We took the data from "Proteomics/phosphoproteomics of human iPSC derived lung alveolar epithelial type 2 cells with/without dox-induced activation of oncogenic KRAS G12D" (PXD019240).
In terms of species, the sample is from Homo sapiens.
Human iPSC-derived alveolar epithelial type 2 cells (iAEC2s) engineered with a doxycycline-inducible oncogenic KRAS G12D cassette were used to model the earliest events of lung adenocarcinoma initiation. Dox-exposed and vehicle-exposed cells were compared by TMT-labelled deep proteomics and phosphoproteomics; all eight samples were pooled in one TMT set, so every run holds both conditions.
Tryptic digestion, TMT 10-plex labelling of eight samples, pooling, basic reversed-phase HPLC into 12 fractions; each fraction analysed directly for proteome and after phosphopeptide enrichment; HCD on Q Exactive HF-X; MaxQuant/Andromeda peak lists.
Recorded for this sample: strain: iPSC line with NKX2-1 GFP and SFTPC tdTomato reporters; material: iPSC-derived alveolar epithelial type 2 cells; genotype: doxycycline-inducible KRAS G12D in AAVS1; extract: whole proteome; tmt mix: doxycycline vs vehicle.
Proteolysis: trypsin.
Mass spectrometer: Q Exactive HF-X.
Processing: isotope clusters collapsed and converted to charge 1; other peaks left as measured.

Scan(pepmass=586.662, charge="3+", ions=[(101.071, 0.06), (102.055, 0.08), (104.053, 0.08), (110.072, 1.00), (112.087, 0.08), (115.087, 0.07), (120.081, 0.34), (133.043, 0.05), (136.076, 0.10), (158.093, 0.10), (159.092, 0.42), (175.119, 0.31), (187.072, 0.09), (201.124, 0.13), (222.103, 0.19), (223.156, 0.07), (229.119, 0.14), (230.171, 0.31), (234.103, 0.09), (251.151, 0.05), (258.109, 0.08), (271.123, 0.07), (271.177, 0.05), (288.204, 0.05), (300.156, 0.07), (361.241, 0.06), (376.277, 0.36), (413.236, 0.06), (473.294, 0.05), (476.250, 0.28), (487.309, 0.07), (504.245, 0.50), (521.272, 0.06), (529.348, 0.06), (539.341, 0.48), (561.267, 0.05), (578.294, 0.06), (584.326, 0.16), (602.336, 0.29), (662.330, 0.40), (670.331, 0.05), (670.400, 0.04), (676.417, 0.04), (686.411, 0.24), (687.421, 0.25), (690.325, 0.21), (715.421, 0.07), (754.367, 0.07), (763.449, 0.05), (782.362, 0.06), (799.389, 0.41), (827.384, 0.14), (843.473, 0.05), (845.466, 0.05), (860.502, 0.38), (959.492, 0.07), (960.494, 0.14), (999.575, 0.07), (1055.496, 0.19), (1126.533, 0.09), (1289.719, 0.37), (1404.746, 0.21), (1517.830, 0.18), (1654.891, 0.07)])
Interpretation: EK[TMT6plex]DLEDLFYK[TMT6plex]
ID confidence: 99%
Modifications: a TMT 6/10/11-plex tag on K2 and a TMT 6/10/11-plex tag on K10
Chemical formula: C76[13C]8H130N14[15N]2O24
Bond coverage: 7 of 9
Source protein: Serine/arginine-rich splicing factor 9 (SRSF9, Q13242)
Taxon: Homo sapiens
Residues whose order the peaks leave open: E1-K2, E5-D6
Annotated peaks: a1 102.055; immonium F 120.081; immonium Y 136.076; intact tag 230.171; y1 376.277; b2 487.309; y2 539.341; b3-H2O 584.326; b3 602.336; y3 686.411; a4 687.421; b4 715.421; b6 959.492